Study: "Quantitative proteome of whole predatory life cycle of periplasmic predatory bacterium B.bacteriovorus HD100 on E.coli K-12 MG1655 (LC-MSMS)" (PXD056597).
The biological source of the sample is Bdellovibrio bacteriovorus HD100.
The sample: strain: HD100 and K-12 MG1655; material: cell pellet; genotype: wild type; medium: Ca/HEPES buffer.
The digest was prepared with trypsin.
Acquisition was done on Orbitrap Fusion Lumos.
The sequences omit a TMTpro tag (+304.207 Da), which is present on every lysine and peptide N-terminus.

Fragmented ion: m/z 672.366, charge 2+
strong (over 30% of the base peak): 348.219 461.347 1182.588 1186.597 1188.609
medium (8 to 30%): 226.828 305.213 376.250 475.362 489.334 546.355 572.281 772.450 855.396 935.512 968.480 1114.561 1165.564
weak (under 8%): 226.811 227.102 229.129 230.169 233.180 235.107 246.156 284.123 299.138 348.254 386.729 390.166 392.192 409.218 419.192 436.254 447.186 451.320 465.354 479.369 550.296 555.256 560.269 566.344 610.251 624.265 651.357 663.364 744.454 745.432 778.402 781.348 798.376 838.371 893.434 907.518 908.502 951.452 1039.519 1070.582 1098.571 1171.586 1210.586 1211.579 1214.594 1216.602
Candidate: ALGPEYYAR
Reliability: very high, 99%
Close rivals: none found
Modifications: only the fixed ones | Formula: C56[13C]7H95N13[15N]2O17 | Share of listed intensity explained: 30% | Cleavages seen: 6 of 8 | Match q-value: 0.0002 | Protein match: histidine kinase (Bd1657, Q6MMH4) | Location: 54-62 | Taxon: Bdellovibrio bacteriovorus | Precursor neutral mass: 1342.717 Da | Residues the ladder does not order: P4-E5, A8-R9
Fragment assignments: 772.450 = b5, 572.281 = y4, 376.250 = b1, 968.480 = y8, 935.512 = b6, 855.396 = y7, 546.355 = b3, 489.334 = b2, 305.213 = intact tag, 798.376 = y6, 907.518 = a6, 838.371 = y7-NH3, 392.192 = y3-NH3, 1098.571 = b7, 229.129 = y2-NH3, 348.254 = a1, 744.454 = a5, 951.452 = y8-NH3, 390.166 = int. PEY, 284.123 = int. GPE, 555.256 = y4-NH3, 663.364 = p-H2O²⁺, 246.156 = y2, 409.218 = y3, 447.186 = int. GPEY, 419.192 = y7-H2O²⁺, 624.265 = int. PEYYA, 781.348 = y6-NH3, 1070.582 = a7